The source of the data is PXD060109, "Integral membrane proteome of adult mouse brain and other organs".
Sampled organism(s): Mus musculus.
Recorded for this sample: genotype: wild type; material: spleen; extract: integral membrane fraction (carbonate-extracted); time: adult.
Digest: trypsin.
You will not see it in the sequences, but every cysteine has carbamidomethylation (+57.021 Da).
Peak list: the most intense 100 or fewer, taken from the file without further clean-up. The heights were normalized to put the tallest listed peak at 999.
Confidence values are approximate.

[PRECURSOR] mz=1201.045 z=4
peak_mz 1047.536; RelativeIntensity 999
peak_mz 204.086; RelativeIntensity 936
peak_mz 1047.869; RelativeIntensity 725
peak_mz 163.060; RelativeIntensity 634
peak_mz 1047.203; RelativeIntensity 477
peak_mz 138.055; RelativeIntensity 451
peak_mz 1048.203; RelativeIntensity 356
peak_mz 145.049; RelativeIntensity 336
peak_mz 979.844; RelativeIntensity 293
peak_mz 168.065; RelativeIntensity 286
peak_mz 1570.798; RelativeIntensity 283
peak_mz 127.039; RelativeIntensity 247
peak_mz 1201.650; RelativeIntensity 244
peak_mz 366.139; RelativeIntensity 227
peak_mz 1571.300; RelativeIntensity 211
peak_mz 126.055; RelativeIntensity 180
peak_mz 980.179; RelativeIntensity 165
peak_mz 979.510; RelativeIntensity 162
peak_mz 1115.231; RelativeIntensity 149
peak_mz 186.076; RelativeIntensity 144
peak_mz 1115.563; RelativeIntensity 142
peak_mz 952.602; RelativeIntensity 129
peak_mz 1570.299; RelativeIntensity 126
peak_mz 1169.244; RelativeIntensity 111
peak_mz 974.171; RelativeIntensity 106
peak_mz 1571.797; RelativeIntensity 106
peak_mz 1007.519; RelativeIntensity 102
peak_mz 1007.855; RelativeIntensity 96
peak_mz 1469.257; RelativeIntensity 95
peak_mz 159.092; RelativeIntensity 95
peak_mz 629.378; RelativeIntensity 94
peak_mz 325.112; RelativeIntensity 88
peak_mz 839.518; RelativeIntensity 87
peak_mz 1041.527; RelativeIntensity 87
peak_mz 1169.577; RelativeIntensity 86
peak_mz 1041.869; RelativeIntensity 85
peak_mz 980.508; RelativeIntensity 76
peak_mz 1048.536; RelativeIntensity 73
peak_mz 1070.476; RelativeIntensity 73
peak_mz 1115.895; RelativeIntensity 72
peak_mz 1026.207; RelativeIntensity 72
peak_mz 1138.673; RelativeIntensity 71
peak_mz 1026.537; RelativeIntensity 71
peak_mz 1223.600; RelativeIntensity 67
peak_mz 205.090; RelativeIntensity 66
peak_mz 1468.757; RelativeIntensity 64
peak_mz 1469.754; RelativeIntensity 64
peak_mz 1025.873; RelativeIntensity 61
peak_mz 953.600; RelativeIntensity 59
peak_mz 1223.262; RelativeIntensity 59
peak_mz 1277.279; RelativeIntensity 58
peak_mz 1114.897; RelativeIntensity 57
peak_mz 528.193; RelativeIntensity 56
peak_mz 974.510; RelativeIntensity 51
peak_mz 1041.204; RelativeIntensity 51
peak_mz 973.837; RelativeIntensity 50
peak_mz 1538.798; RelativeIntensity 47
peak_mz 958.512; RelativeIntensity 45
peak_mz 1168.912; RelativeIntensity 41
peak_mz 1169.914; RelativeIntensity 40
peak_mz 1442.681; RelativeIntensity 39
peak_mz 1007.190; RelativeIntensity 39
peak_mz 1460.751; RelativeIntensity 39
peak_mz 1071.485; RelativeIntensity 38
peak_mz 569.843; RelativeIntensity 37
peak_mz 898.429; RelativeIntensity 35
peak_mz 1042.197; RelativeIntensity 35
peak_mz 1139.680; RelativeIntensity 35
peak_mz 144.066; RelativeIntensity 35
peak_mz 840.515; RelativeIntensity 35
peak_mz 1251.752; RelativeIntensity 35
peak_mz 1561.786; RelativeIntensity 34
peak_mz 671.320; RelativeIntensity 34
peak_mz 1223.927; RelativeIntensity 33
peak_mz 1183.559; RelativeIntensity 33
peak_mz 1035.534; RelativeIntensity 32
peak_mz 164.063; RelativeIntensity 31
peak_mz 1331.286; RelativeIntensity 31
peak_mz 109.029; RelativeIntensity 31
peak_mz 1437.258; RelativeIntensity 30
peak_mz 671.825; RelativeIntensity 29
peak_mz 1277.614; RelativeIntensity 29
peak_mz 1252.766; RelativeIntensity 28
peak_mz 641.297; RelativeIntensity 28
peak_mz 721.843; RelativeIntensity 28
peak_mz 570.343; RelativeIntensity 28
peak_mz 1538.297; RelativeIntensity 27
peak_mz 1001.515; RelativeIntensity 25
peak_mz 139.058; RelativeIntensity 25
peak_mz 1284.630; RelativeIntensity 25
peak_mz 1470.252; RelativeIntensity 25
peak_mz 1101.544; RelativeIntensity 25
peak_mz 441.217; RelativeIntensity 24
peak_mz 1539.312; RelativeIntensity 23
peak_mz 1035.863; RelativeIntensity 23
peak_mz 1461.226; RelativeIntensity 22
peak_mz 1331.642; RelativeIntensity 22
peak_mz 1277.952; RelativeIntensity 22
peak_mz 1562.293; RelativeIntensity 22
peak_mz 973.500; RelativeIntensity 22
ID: RPYIVPILWLN[+1864.6342]ETGTIGDEKAEM[+15.9949]FK
Reliability: 90%
Modified residues: an N-glycan of composition HexNAc2Hex9 on N11 and oxidation on M23
Monoisotopic mass: 4800.1495 Da
Intensity explained: 70%
Protein: Platelet glycoprotein 4 (Cd36, Q08857)
Protein positions: 407-431
Species: Mus musculus
Observed mass: 4800.151 Da
Fragment annotation:
ion	m/z
HexNAc fragment oxonium	138.055
HexNAc fragment oxonium M+1	139.058
HexNAc fragment oxonium	144.066
immonium W	159.092
HexNAc-2H2O oxonium	168.065
HexNAc-H2O oxonium	186.076
HexNAc oxonium	204.086
HexNAc oxonium M+1	205.090
HexHexNAc oxonium	366.139
y3	441.217
Hex2HexNAc oxonium	528.193
b9++	569.843
b9++ M+1	570.343
b5	629.378
y5	641.297
y12++	671.320
y12++ M+1	671.825
y13++	721.843
b7	839.518
b7 M+1	840.515
y7	898.429
b8	952.602
b8 M+1	953.600
Y0+++	979.510
Y0+++ M+1	979.844
Y0+++ M+2	980.179
Y0+++ M+3	980.508
Y1+++	1047.203
Y1+++ M+1	1047.536
Y1+++ M+2	1047.869
Y1+++ M+3	1048.203
y9	1070.476
y9 M+1	1071.485
Y2+++	1114.897
Y2+++ M+1	1115.231
Y2+++ M+2	1115.563
Y2+++ M+3	1115.895
b9	1138.673
b9 M+1	1139.680
Y3+++	1168.912
Y3+++ M+1	1169.244
Y3+++ M+2	1169.577
Y3+++ M+3	1169.914
y10	1183.559
b10	1251.752
b10 M+1	1252.766
y11	1284.630
y13	1442.681
Y0++	1468.757
Y0++ M+1	1469.257
Y0++ M+2	1469.754
Y0++ M+3	1470.252
Y1++	1570.299
Y1++ M+1	1570.798
Y1++ M+2	1571.300
Y1++ M+3	1571.797